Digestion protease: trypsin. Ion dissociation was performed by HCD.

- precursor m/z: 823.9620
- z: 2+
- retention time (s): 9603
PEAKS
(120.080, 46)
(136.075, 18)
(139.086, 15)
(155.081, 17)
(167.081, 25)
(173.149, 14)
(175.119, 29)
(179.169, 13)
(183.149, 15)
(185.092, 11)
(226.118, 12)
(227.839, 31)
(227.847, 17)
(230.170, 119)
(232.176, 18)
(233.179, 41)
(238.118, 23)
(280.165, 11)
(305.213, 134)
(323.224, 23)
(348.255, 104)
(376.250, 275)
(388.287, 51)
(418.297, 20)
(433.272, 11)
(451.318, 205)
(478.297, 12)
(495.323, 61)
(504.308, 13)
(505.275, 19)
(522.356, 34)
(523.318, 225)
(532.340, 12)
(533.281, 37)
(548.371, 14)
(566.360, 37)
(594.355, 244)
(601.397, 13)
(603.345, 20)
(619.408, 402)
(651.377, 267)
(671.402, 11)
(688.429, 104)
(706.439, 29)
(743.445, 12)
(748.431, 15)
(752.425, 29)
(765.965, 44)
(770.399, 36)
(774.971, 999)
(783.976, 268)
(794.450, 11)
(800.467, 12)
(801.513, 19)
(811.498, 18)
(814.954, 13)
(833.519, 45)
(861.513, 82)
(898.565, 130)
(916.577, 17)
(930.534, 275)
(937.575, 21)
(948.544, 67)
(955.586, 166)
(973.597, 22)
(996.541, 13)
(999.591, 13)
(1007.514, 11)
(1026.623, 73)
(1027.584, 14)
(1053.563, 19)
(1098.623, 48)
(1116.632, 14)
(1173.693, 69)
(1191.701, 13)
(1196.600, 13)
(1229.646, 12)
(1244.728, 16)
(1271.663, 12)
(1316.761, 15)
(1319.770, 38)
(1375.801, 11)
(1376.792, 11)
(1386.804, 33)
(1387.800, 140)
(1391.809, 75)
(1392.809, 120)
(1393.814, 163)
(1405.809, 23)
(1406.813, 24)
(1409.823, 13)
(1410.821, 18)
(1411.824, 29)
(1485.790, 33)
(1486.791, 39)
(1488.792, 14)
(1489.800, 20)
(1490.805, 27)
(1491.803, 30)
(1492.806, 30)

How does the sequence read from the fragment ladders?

Charge 2+ and m/z 823.9620 put the neutral mass of the precursor at 1645.909 Da.

y ions read from the C-terminal end; the starting point is water plus a proton (19.018):
y1 451.318: +432.300 = K(+304.21)
y2 522.356: +71.038 = A
y3 619.408: +97.052 = P
y 996.541: +377.133 = a gap, left open
y 1053.563: +57.022 = G
y 1271.663: +218.100 = possibly A + F (order not shown)
From the last y ion to the intact peptide (MH+): 375.25 = A with the terminal +304.21

b ions read from the N-terminal end; the starting point is a proton (1.007):
b1 376.250: +375.243 = A with the terminal +304.21
b2 523.318: +147.068 = F
b3 594.355: +71.037 = A
b4 651.377: +57.022 = G
b5 748.431: +97.054 = P
b6 861.513: +113.082 = L/I
b 1196.600: +335.087 = a gap, left open
(MH+ - H2O) less the final b ion: 432.31 = K(+304.21)

Joining the ladders at b 861.513 and y 619.408: 167.00 = S(+79.97)

Sequence matched: (tmtpro)-AFAGPLS(ph)PAK(tmtpro) (theoretical mass 1645.909 Da). Caveat: nothing in these steps tells L from I.

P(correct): 0.99
Peak identities:
m/z 120.080: imm. F
m/z 155.081: internal GP
m/z 226.118: internal AGP
m/z 305.213: intact tag
m/z 348.255: a1
m/z 376.250: b1
m/z 451.318: y1
m/z 478.297: y7-H3PO4++
m/z 495.323: a2
m/z 522.356: y2
m/z 523.318: b2
m/z 566.360: a3
m/z 594.355: b3
m/z 601.397: y3-H2O
m/z 619.408: y3
m/z 651.377: b4
m/z 688.429: y4-H3PO4
m/z 748.431: b5
m/z 774.971: parent-H3PO4++
m/z 801.513: y5-H3PO4
m/z 814.954: parent-H2O++
m/z 833.519: a6
m/z 861.513: b6
m/z 898.565: y6-H3PO4
m/z 930.534: b7-H3PO4
m/z 955.586: y7-H3PO4
m/z 996.541: y6
m/z 1026.623: y8-H3PO4
m/z 1027.584: b8-H3PO4
m/z 1053.563: y7
m/z 1098.623: b9-H3PO4
m/z 1173.693: y9-H3PO4
m/z 1196.600: b9
m/z 1271.663: y9